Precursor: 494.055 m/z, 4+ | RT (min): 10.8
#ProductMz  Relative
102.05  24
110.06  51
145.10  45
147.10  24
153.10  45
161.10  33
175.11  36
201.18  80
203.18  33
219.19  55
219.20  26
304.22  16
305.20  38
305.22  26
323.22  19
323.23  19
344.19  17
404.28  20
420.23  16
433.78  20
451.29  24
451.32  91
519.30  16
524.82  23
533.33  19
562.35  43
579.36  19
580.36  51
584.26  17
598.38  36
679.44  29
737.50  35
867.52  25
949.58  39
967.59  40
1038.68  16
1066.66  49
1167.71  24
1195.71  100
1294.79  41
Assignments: 451.32 y1 +K[+304.2054] | 580.36 y2 +E | 679.44 y3 +V | 737.50 b1 +[+304.2054]-K[+304.2054] | 433.78 b2(2+) +E | 967.59 b3 +T | 1066.66 b4 +V | 1195.71 b5 +E | 1294.79 b6 +V | 562.35 y2-H2O | 949.58 b3-H2O | 524.82 b4-H2O(2+) | 1167.71 a5
Shortlist: {"[+304.2054]-K[+304.2054]ETVEVVEK[+304.2054]": "99%"}
Modifications: an iTRAQ 8-plex tag on the N-terminus, an iTRAQ 8-plex tag on K1 and an iTRAQ 8-plex tag on K9
Formula: C67[13C]21H153N20[15N]3O26
Intensity explained: 42%
Backbone bonds with an ion: 8 of 8
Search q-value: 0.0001
Order not fixed by the main ion series: none

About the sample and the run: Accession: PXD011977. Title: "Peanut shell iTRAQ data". Sample source (organism): Arachis hypogaea. Conditions of this sample: run type: fraction series; material: shell; extract: high-pH reversed-phase peptide fraction; itraq channels: mixed treatment conditions. Proteins were cut into peptides with trypsin. Measured on TripleTOF 5600.